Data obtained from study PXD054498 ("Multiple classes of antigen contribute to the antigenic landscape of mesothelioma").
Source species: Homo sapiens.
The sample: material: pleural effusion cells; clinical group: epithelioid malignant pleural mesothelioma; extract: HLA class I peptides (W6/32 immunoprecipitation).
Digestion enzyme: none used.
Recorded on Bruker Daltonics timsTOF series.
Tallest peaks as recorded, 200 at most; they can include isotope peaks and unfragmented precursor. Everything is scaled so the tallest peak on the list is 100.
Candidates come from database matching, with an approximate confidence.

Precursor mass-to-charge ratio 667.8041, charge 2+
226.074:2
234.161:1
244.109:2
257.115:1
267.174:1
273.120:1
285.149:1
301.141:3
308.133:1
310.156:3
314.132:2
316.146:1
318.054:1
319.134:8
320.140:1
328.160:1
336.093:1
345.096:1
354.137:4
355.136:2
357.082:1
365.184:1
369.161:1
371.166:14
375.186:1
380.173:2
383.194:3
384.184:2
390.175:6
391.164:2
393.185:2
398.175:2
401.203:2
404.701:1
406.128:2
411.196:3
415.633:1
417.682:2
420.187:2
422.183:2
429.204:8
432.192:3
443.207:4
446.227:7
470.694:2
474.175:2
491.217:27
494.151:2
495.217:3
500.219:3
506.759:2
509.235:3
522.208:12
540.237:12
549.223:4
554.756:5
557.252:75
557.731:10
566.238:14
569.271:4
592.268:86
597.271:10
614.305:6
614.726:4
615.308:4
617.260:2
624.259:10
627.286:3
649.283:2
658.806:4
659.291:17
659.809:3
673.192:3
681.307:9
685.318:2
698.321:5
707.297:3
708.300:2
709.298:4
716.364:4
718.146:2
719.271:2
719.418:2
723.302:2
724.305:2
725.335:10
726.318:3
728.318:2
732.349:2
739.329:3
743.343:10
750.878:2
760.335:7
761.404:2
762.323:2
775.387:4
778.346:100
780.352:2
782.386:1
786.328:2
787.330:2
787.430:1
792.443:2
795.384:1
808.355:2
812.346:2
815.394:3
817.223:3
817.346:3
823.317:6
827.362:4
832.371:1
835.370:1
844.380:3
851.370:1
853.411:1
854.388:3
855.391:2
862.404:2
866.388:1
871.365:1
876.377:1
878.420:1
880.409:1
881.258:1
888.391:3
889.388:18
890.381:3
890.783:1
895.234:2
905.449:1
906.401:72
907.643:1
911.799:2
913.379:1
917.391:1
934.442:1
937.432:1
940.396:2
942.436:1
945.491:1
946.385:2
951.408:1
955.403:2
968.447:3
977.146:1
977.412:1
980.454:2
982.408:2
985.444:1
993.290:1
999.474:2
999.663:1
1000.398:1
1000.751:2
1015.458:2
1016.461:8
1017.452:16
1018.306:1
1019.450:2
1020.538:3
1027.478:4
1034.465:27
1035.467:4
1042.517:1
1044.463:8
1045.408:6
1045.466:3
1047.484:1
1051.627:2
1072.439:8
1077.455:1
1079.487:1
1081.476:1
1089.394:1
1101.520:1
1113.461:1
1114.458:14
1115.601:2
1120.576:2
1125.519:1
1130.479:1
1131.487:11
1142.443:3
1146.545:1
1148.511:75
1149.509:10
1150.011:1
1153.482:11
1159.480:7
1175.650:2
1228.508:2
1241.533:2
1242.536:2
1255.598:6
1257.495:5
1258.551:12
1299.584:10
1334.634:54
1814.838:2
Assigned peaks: 319.13 is y2 +HY; 390.18 is y3 +A; 491.22 is y4 +T; 592.27 is y5 +T; 778.35 is y6 +W; 906.40 is y7 +Q; 1034.47 is y8 +Q; 1148.51 is y9 +N; 301.14 is b3 +SVN; 429.20 is b4 +Q; 557.25 is b5 +Q; 743.34 is b6 +W; 844.38 is b7 +T; 1016.46 is b9 +TA; 760.34 is y6-18; 888.39 is y7-18; 889.39 is y7-17; 1017.45 is y8-17; 509.24 is y8-17^2; 1130.48 is y9-18; 1131.49 is y9-17; 566.24 is y9-17^2; 411.20 is b4-18; 540.24 is b5-17; 725.34 is b6-18; 726.32 is b6-17; 827.36 is b7-17; 999.47 is b9-17; 401.20 is a4; 658.81 is precursor-18^2; 659.29 is precursor-17^2; 371.17 is internal NQQ; 320.14 is y2 isotope; 890.38 is y7-17 isotope; 1035.47 is y8 isotope; 1149.51 is y9 isotope
Peptide call: SVNQQWTTAHY
Probability: 99%
Modified residues: none | Calculated mass: 1333.6051 Da | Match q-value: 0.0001 | Observed mass: 1333.594 Da | Order taken from the database: S1-V2, H10-Y11